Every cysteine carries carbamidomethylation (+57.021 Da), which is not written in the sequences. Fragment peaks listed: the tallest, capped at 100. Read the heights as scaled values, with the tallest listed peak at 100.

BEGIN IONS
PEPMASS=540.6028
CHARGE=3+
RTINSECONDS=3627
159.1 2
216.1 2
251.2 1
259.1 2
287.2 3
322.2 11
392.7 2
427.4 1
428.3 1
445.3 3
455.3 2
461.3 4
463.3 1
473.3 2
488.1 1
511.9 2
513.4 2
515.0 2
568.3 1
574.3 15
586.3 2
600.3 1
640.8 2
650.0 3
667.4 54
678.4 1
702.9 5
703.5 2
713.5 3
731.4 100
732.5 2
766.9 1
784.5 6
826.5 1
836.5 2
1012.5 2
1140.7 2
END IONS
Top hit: SAGAWIIHPYSDFR (0.99)
Monoisotopic mass: 1618.7892 Da; Error: -1.6 ppm; Intensity explained: 83%; Bond coverage: 7 of 13; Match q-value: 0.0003; Order not shown by the fragments: S1-A2, P9-D12, F13-R14
Marked peaks: 287.2 is b4, 322.2 is y2, 455.3 is b5-H2O, 461.3 is y7²⁺, 473.3 is b5, 574.3 is y9²⁺, 650.0 is b12²⁺, 667.4 is y10²⁺, 702.9 is y11²⁺, 731.4 is y12²⁺, 784.5 is y6, 836.5 is b8

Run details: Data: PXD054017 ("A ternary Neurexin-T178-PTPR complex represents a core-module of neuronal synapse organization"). Species in the dataset: Mus musculus and Rattus norvegicus. Experimental condition: material: brain membrane fraction; treatment: affinity purification with anti-TAFA2; method: Orbitrap Elite, CID top10. Protease used: trypsin. Ion dissociation was performed by CID. Fragments were measured at unit resolution, so match them within 0.5 m/z.